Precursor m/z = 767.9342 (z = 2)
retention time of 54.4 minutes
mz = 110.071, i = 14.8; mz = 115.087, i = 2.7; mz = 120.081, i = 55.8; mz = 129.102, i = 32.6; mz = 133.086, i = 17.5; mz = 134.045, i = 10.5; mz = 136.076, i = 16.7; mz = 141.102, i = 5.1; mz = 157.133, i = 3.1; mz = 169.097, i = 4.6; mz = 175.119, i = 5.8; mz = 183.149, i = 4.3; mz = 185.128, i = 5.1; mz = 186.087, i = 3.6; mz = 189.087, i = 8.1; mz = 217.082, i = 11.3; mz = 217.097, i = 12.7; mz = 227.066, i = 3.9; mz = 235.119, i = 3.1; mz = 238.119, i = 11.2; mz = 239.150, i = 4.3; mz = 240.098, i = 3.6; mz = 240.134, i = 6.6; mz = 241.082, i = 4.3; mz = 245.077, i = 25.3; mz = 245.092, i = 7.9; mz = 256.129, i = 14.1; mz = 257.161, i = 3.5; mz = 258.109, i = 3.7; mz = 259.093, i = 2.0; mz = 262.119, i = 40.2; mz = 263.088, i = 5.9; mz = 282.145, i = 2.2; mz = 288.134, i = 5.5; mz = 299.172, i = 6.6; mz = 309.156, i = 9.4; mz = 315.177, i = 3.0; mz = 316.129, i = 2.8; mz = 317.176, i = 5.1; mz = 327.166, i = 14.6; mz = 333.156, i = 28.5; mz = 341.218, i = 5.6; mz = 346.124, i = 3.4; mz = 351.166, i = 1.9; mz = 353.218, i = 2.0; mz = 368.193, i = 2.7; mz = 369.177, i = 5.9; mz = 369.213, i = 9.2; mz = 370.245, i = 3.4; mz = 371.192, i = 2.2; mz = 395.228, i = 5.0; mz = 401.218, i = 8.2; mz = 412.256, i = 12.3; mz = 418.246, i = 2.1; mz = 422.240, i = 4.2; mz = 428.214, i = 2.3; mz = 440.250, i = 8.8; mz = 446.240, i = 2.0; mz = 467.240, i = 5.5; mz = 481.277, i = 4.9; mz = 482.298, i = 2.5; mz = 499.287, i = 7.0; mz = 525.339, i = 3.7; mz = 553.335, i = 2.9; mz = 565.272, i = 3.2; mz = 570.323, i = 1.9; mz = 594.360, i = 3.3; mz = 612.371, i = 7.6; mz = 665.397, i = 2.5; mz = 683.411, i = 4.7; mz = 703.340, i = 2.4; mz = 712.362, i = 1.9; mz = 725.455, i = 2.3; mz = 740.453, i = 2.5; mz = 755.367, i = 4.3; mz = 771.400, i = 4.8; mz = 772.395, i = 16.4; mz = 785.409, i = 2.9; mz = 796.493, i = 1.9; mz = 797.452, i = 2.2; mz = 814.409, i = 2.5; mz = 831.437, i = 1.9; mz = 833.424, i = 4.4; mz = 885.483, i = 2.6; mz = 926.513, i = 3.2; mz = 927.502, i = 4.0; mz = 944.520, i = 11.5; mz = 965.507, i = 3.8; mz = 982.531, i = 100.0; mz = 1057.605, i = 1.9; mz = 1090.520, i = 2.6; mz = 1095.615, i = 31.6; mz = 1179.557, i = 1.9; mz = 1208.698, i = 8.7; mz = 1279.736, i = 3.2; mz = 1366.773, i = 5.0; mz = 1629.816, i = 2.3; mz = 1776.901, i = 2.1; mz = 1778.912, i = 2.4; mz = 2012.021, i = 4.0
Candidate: APSAILPLPGQSVER, confident, 99%
Modified residues: none; Molecular formula: C68H115N19O21; Share of listed intensity explained: 36%; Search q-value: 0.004; Organism: Homo sapiens; Measured neutral mass: 1533.854 Da; Order taken from the database: A1-P2, P9-E14
Marked peaks:
* 141.102 = a2
* 169.097 = b2
* 175.119 = y1
* 238.119 = b3-H2O
* 256.129 = b3
* 299.172 = a4
* 309.156 = b4-H2O
* 327.166 = b4
* 369.213 = int PSAI
* 412.256 = a5
* 422.240 = b5-H2O
* 440.250 = b5
* 482.298 = int PSAIL
* 525.339 = a6
* 553.335 = b6
* 755.367 = y7-NH3
* 772.395 = y7
* 885.483 = y8
* 965.507 = y9-NH3
* 982.531 = y9
* 1095.615 = y10
* 1208.698 = y11
* 1279.736 = y12
* 1366.773 = y13

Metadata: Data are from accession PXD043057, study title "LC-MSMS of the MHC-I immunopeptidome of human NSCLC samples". The sample analysed here came from Homo sapiens. The sample: material: lung tumor tissue; clinical group: non-small cell lung carcinoma; extract: MHC class I immunoprecipitation (W6/32), eluted peptides. Measurement was carried out with no protease digestion. The mass spectrometer was orbitrap.